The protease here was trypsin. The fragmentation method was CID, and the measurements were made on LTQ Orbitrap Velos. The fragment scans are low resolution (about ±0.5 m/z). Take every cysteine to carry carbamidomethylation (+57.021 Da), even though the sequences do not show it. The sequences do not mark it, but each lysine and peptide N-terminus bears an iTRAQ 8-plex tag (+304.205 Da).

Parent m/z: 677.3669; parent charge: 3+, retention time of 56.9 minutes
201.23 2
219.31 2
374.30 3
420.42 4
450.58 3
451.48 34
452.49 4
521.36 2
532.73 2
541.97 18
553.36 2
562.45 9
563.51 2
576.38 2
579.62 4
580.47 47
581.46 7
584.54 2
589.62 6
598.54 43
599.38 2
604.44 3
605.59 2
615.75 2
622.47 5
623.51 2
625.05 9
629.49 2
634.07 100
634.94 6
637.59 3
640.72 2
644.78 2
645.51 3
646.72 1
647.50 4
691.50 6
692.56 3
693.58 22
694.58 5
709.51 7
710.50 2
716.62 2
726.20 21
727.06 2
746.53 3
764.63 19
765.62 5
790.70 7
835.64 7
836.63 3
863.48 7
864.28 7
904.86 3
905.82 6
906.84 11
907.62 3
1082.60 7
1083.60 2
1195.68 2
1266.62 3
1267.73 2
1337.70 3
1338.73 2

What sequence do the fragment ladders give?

Since the precursor at m/z 677.3669 has charge 3+, its neutral mass is 2029.079 Da.

Reading the y ions from the C-terminus, with water plus a proton (19.018) as the start:
y1 451.48: +432.46 = K(+304.21)
y2 580.47: +128.99 = E
y3 693.58: +113.11 = L/I
y4 764.63: +71.05 = A
y5 835.64: +71.01 = A
The gap from the last y ion to the whole peptide (MH+) is 1194.45, which corresponds to a stretch that the mass alone does not identify

b ions, from the N-terminus, starting at a proton (1.007):
b1 420.42: +419.41 = D with the terminal +304.21
b2 521.36: +100.94 = T
b3 622.47: +101.11 = T
b4 709.51: +87.04 = S
b ion 1082.60: +373.09 = a stretch that the mass alone does not identify
b ion 1195.68: +113.08 = L/I
b ion 1266.62: +70.94 = A
b ion 1337.70: +71.08 = A
(MH+ - H2O) less the final b ion: 674.38 = a stretch that the mass alone does not identify

The steps fix DTTS[373.09]LAALEK, where a mass stands for residues that they leave open. Mass does not tell L from I, so L stands for either.

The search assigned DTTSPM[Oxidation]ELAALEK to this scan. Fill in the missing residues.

PM[Oxidation]E accounts for the 373.09 gap (calc. 373.131).
The whole peptide comes to 2029.086 Da, against 2029.079 measured.

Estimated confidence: firm
Peak annotations: 420.42 -> b1, 451.48 -> y1, 452.49 -> y1 iso1, 521.36 -> b2, 541.97 -> b7^2+, 562.45 -> y2-18, 580.47 -> y2, 581.46 -> y2 iso1, 598.54 -> b8^2+, 622.47 -> b3, 623.51 -> b3 iso1, 625.05 -> b9-18^2+, 634.07 -> b9^2+, 691.50 -> b4-18, 692.56 -> b4-18 iso1, 693.58 -> y3, 694.58 -> y3 iso1, 709.51 -> b4, 710.50 -> b4 iso1, 726.20 -> b11^2+, 764.63 -> y4, 765.62 -> y4 iso1, 790.70 -> b12^2+, 835.64 -> y5, 836.63 -> y5 iso1, 1082.60 -> b7, 1083.60 -> b7 iso1, 1195.68 -> b8, 1266.62 -> b9, 1267.73 -> b9 iso1, 1337.70 -> b10, 1338.73 -> b10 iso1